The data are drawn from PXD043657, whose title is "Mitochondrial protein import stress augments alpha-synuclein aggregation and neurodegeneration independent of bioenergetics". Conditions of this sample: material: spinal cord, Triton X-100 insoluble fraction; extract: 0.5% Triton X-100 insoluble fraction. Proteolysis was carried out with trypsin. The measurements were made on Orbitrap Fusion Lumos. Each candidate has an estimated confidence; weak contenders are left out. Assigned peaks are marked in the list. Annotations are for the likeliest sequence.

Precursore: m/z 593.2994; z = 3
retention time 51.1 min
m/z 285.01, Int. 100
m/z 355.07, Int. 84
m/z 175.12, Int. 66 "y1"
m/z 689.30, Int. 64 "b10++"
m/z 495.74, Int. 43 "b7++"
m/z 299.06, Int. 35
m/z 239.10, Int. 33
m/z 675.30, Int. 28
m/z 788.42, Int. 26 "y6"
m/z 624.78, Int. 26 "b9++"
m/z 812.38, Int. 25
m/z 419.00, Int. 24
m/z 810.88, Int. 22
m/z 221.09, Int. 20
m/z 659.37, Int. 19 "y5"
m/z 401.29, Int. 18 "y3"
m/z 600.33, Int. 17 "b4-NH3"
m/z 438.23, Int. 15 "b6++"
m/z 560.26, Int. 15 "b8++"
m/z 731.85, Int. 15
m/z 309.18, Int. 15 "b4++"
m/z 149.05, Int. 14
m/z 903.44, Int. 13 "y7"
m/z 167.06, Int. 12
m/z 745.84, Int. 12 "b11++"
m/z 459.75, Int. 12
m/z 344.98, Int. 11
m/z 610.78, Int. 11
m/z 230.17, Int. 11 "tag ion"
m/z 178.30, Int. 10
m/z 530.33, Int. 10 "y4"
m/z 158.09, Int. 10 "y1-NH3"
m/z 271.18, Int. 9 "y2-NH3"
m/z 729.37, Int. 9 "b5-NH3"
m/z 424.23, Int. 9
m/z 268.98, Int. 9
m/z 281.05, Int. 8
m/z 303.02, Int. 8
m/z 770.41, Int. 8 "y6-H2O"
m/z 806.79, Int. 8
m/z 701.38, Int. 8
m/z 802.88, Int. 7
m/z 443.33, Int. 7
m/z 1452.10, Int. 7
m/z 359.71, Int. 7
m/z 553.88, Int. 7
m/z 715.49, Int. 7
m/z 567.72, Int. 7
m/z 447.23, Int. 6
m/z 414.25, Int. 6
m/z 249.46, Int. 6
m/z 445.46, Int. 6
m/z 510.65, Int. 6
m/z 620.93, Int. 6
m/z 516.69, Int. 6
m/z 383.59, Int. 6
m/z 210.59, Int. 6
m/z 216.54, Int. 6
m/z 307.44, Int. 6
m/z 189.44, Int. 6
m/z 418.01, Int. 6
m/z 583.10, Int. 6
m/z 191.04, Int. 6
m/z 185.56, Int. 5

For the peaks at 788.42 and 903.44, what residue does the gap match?
A gap of 115.02 fits aspartate (D), residue mass 115.03.

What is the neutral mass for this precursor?
1776.876 Da. Working: subtract the proton mass 1.00728 from the m/z, then multiply by 3.

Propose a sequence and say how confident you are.
(+229.16)-SSGREEDEEELLR (confidence 99%)